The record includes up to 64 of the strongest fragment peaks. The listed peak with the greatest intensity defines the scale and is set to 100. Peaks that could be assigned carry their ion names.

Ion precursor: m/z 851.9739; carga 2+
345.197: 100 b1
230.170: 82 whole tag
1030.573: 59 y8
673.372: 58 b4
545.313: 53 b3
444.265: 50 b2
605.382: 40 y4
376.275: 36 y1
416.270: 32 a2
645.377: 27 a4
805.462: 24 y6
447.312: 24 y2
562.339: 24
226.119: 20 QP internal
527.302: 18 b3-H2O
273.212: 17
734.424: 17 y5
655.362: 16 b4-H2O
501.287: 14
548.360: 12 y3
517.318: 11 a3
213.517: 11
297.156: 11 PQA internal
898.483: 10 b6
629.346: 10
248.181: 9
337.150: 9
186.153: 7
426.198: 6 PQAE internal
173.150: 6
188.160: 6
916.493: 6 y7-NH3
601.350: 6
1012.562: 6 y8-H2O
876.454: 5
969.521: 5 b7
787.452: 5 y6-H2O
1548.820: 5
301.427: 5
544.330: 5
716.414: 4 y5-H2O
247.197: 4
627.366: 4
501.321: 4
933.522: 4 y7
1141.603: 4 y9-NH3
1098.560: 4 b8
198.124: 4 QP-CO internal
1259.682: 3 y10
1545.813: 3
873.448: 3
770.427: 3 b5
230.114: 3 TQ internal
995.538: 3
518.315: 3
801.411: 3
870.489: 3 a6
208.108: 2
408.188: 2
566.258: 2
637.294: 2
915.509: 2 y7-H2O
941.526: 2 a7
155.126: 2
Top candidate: [+229.1629]-DVTQPQAEGTAK[+229.1629]
Confidence: 0.99
Other candidates: none found
Modified residues: a TMT 6/10/11-plex tag on the N-terminus and a TMT 6/10/11-plex tag on K12 | Mass error: +1.7 ppm | Share of listed intensity explained: 81% | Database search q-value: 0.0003 | From protein: Protein piccolo (Pclo, Q9QYX7) | Protein positions: 1253-1264 | Taxon: Mus musculus | Order not shown by the fragments: none

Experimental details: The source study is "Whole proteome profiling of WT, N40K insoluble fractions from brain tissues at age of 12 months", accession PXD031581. Species sampled: Mus musculus. Recorded for this sample: run type: fraction series; material: hippocampus; time: 12 months of age; extract: RIPA-insoluble fraction (8 M urea, 2% SDS); tmt mix: wild type and N40K transgenic; fraction: 29. Proteolysis was carried out with trypsin. Mass spectrometer Q Exactive HF, fragmentation HCD.